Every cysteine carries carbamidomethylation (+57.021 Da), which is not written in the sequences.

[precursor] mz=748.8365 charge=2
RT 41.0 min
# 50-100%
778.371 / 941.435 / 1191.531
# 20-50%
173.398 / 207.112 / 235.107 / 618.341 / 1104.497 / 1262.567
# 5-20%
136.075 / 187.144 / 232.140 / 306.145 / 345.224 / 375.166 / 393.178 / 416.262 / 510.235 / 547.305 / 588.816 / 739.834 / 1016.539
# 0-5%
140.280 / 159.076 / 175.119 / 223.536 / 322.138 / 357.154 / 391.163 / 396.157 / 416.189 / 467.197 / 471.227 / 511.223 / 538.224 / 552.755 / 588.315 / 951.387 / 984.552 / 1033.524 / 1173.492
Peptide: SFASYYCAMALGR [very strong]
Mods: only the fixed ones | Chemical formula: C66H97N17O19S2 | Theoretical neutral mass: 1495.6588 Da | Precursor mass error: -0.2 ppm | Explained intensity: 81% | Cleavages seen: 11 of 12 | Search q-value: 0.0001 | Source protein: DUF262 domain-containing protein (FEAC_28740, A0A0D8FQI6) | Species: Ferrimicrobium acidiphilum | Neutral mass: 1495.658 Da
What each peak is: 136.075 = imm(Y), 159.076 = internal AS, 175.119 = y1, 207.112 = a2, 232.140 = y2, 235.107 = b2, 306.145 = b3, 322.138 = internal ASY, 345.224 = y3, 375.166 = b4-H2O, 393.178 = b4, 416.262 = y4, 547.305 = y5, 552.755 = y9++, 618.341 = y6, 739.834 = prec-H2O++, 778.371 = y7, 941.435 = y8, 1104.497 = y9, 1191.531 = y10, 1262.567 = y11

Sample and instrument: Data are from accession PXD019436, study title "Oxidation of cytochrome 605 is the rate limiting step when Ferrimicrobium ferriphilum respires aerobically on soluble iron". This one is from Ferrimicrobium acidiphilum DSM 19497. Recorded for this sample: run type: fraction series; strain: DSM 19497; material: cells; fraction: basic reverse phase fraction 02. Digestion: trypsin. How were the spectra acquired? On Orbitrap Fusion, using HCD.